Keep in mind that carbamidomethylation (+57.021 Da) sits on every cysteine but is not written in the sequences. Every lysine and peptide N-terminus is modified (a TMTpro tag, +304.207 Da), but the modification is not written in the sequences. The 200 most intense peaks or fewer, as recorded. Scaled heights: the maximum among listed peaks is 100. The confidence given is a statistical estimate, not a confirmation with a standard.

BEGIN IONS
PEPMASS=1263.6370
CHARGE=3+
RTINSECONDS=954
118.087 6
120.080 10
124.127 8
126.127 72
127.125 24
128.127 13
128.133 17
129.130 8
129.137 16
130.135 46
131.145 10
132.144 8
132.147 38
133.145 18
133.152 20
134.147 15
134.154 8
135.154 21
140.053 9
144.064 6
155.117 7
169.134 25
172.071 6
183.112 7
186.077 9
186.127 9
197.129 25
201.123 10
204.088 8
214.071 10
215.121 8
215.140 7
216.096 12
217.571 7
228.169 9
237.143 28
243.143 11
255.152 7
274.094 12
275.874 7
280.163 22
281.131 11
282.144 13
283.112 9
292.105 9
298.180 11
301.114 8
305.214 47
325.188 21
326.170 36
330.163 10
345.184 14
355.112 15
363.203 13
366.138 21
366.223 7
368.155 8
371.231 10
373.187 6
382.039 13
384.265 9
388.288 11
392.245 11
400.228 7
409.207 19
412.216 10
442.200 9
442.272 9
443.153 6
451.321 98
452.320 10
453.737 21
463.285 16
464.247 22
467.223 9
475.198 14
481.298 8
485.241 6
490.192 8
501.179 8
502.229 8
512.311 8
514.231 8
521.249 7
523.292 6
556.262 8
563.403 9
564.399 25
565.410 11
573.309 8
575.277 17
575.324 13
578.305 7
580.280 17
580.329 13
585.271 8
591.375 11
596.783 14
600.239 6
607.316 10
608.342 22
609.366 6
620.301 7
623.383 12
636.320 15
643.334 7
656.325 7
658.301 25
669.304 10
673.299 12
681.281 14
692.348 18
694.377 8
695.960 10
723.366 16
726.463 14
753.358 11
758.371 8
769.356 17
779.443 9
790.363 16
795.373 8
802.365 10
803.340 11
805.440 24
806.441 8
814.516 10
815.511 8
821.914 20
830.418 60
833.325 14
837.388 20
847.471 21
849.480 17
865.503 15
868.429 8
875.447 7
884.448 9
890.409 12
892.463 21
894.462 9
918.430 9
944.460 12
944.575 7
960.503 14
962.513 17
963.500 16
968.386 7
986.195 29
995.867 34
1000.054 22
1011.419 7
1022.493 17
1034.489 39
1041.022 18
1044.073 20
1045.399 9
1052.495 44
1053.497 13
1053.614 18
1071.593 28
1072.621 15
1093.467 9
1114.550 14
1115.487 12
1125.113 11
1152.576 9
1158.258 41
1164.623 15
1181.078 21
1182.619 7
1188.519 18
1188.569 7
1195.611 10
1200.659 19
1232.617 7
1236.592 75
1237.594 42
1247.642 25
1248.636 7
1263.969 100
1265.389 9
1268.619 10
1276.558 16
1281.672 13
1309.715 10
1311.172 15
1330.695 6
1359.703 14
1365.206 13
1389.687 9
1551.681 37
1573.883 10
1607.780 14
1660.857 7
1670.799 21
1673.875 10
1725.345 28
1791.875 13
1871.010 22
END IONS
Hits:
- SADNLSCPSPLNVMEPVTELMQEQSYLK (90%)
Modified residues: only the fixed ones
Chemical formula: C151[13C]14H268N36[15N]4O54S3
Monoisotopic mass: 3787.8968 Da
Source protein: Protein ITPRID2 (ITPRID2, P28290)
Observed mass: 3787.889 Da
Peak labels:
451.321  y1
564.399  y2
1071.593  y6
1330.695  y8
1673.875  y11
392.245  b1
463.285  b2
578.305  b3
692.348  b4
805.440  b5
892.463  b6
1052.495  b7
1236.592  b9
1182.619  y7-NH3
875.447  b6-NH3
1034.489  b7-H2O
282.144  int(PSP)
301.114  int(ADN)
325.188  int(PLN)
326.170  int(EPV)
330.163  int(VTE)
373.187  int(LMQ)
412.216  int(SPLN)
475.198  int(NLSC)
502.229  int(ELMQ)
608.342  int(PSPLNV)
305.214  tag ion
126.127  reporter
127.125  reporter
128.127  reporter
128.133  reporter
129.130  reporter
129.137  reporter
130.135  reporter
131.145  reporter
132.144  reporter
132.147  reporter
133.145  reporter
133.152  reporter
134.147  reporter
134.154  reporter
135.154  reporter
452.320  y1 isotope
806.441  b5 isotope
1053.497  b7 isotope
1237.594  b9 isotope

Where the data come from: The sample derives from Homo sapiens. Conditions of this sample: run type: fraction series; material: spinal cord tissue; extract: high-pH reversed-phase peptide fraction; fraction: 87. Peptides were generated by digestion with trypsin. Data were collected with HCD fragmentation on Orbitrap Astral.